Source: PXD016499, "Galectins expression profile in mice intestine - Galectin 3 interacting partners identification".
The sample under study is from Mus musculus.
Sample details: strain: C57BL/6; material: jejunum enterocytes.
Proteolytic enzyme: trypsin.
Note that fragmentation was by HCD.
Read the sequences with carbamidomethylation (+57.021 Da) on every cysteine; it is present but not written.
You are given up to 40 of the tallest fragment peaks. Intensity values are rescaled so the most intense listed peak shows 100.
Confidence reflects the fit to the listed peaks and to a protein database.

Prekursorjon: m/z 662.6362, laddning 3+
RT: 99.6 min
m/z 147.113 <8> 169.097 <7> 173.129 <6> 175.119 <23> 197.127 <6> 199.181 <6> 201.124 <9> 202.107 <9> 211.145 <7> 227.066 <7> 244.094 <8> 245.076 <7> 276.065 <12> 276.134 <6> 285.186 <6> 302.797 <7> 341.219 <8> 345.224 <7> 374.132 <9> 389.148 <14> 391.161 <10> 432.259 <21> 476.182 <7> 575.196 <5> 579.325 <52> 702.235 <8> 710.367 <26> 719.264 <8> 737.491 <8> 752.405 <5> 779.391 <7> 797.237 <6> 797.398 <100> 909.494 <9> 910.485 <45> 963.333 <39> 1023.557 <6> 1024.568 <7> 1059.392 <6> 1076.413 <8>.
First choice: CDLSNEEDILSMFSAVR, probability 99%
Modifications: only the fixed ones
Formula: C82H132N22O31S2
Monoisotopic mass: 1984.8870 Da
Precursor error: -0.1 ppm
Cleavages seen: 12 of 16
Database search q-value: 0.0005
Taxon: Mus musculus
Peak identities: [(175.119, "y1+"), (345.224, "y3+"), (432.259, "y4+"), (579.325, "y5+"), (710.367, "y6+"), (797.398, "y7+"), (910.485, "y8+"), (1023.557, "y9+"), (276.065, "b2+"), (389.148, "b3+"), (476.182, "b4+"), (719.264, "b6+"), (963.333, "b8+"), (1076.413, "b9+"), (779.391, "y7-H2O+"), (702.235, "b6-NH3+"), (1059.392, "b9-NH3+"), (173.129, "int LS-CO"), (201.124, "int LS"), (227.066, "int ED-H2O"), (244.094, "int NE"), (245.076, "int ED"), (1024.568, "y9+ M+1")]